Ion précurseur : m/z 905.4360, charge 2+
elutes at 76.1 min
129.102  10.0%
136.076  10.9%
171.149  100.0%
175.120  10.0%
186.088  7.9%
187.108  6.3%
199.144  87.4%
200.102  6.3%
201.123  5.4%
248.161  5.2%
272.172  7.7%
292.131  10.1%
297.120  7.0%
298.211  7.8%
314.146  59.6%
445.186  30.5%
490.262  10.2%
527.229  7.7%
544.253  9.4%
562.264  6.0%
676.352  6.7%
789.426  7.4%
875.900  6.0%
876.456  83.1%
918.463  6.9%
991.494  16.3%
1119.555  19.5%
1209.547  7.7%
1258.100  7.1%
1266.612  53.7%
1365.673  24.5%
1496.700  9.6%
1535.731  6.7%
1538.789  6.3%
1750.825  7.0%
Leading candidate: NAQMVFQDPYGSLSPR, probability 99%
Molecular formula: C79H120N22O25S; Precursor mass error: +3.2 ppm; Matched intensity: 55%; Cleavages seen: 9 of 15; Source protein: Oligopeptide/dipeptide ABC transporter, ATPase subunit (Pden_0235, A1AYK5); Position in protein: 94-109; Protein's organism: Paracoccus denitrificans; Precursor neutral mass: 1808.857 Da; Stretches of unproven order: N1-A2, P9-S14
Explained peaks: {"136.076": "Imm-Y", "175.120": "y1", "186.088": "b2", "200.102": "internal AQ", "201.123": "internal SL", "272.172": "y2", "297.120": "b3-NH3", "314.146": "b3", "445.186": "b4", "527.229": "b5-NH3", "544.253": "b5", "876.456": "y8", "991.494": "y9", "1119.555": "y10", "1266.612": "y11", "1365.673": "y12", "1496.700": "y13"}

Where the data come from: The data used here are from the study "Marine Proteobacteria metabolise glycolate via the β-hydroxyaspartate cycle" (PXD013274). Organism of origin: Paracoccus denitrificans PD1222. Sample conditions: strain: PD1222; material: cells; time: mid-exponential phase; extract: SDS lysate, tryptic peptides (SP3). Peptides were generated by digestion with trypsin. For these measurements the instrument was Q Exactive.